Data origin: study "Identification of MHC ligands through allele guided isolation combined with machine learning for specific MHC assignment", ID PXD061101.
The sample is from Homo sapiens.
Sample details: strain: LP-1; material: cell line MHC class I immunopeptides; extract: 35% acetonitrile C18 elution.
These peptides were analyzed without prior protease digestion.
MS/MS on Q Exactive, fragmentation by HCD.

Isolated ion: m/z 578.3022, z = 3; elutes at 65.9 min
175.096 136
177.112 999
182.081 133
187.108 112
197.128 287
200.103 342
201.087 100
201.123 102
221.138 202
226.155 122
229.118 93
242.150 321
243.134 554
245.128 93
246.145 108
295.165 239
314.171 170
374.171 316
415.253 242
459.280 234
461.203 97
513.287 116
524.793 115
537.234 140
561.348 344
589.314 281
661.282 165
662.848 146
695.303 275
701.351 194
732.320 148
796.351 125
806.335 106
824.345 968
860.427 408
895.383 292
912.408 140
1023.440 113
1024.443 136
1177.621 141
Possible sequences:
1) KEEHVIIQAEFYLN	fairly high
Chemical formula: C80H121N19O24
Precursor error: +0.9 ppm
Cleavages seen: 4 of 13
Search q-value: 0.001
Measured neutral mass: 1731.885 Da
Residues the ladder does not order: K1-A9, L13-N14
Explained peaks:
| m/z | ion |
|---|---|
| 589.314 | b10++ |
| 662.848 | b11++ |
| 1177.621 | b10 |
| 524.793 | b9++ |
| 246.145 | y2 |
| 229.118 | y2-NH3 |